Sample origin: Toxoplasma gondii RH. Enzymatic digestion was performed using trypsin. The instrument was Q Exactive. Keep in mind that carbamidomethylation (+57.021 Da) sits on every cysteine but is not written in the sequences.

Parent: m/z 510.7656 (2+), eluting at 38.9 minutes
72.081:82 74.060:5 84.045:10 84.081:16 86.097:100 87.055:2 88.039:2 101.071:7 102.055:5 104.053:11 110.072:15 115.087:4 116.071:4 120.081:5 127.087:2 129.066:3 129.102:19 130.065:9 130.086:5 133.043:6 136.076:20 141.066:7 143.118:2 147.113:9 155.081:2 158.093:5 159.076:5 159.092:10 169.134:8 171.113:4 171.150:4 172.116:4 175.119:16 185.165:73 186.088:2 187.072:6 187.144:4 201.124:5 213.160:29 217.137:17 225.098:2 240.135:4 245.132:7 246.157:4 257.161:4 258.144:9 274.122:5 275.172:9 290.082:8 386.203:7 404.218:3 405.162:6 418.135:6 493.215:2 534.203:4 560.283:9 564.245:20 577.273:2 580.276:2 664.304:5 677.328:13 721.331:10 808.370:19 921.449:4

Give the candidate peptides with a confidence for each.
VLMLCEQK
Conf.: 99%

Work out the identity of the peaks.
86.097: imm L/I, 72.081: imm V, 185.165: a2, 213.160: b2, 564.245: y4, 129.102: y1-H2O, 808.370: y6, 217.137: int LM-CO, 84.081: imm K-NH3, 677.328: y5, 104.053: imm M, 84.045: imm E-H2O, 258.144: y2-NH3, 147.113: y1, 275.172: y2, 290.082: int CE, 245.132: int LM, 101.071: imm Q, 386.203: y3-H2O, 133.043: imm C(cam), 405.162: int MLC, 274.122: int LC, 130.086: y1-NH3, 102.055: imm E, 257.161: y2-H2O, 534.203: int MLCE, 921.449: y7, 404.218: y3